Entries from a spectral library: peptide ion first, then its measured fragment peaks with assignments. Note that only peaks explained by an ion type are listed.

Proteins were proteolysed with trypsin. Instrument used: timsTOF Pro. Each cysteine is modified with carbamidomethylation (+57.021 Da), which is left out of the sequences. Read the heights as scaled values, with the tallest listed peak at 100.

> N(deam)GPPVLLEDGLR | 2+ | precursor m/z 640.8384
294.178 : 7 internal PPV
310.206 : 16 internal PVL
345.220 : 14 y(3)
349.152 : 9 b(4)-H2O
367.155 : 14 b(4)
438.228 : 12 a(5)
448.210 : 8 b(5)-H2O
460.240 : 6 y(4)
466.220 : 21 b(5)
506.291 : 6 y(9)^2
554.815 : 60 y(10)^2
571.268 : 13 y(5)-H2O
589.282 : 11 y(5)
702.370 : 58 y(6)
815.452 : 63 y(7)
914.521 : 17 y(8)
1011.574 : 100 y(9)
Estimated probability: 0.98

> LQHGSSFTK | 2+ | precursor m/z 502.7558
369.147 : 23 internal HGSS
379.202 : 28 b(3)
437.210 : 9 y(8)-H2O^2
495.264 : 9 a(5)
523.265 : 9 b(5)
569.288 : 22 y(5)
592.281 : 18 b(6)-H2O
626.309 : 74 y(6)
739.355 : 8 b(7)-H2O
745.358 : 12 y(7)-H2O
746.353 : 13 y(7)-NH3
763.365 : 100 y(7)
840.395 : 13 b(8)-H2O
874.397 : 21 y(8)-NH3
Estimated probability: 0.99

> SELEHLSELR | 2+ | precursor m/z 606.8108
312.160 : 16 b(3)-H2O
330.171 : 22 b(3)
377.713 : 14 y(6)^2
442.234 : 16 y(7)^2
498.774 : 18 y(8)^2
504.268 : 97 y(4)
596.253 : 13 b(5)
617.356 : 100 y(5)
681.352 : 26 a(6)
709.339 : 24 b(6)
754.412 : 66 y(6)
883.456 : 60 y(7)
Estimated probability: 0.99

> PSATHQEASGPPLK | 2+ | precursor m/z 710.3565
454.294 : 52 y(4)
455.196 : 17 b(9)^2
463.741 : 16 y(9)^2
598.354 : 24 y(6)
604.272 : 26 b(6)-H2O
618.321 : 27 y(12)^2
618.817 : 31 y(12)^2 iso1
652.834 : 13 y(13)-H2O^2
661.829 : 56 y(13)^2
669.385 : 27 y(7)
701.351 : 61 prec-H2O^2
701.845 : 100 prec-NH3^2
798.431 : 49 y(8)
822.364 : 19 b(8)
909.455 : 19 y(9)-NH3
926.485 : 64 y(9)
938.420 : 17 a(10)
948.406 : 40 b(10)-H2O
966.418 : 36 b(10)
Estimated probability: 0.99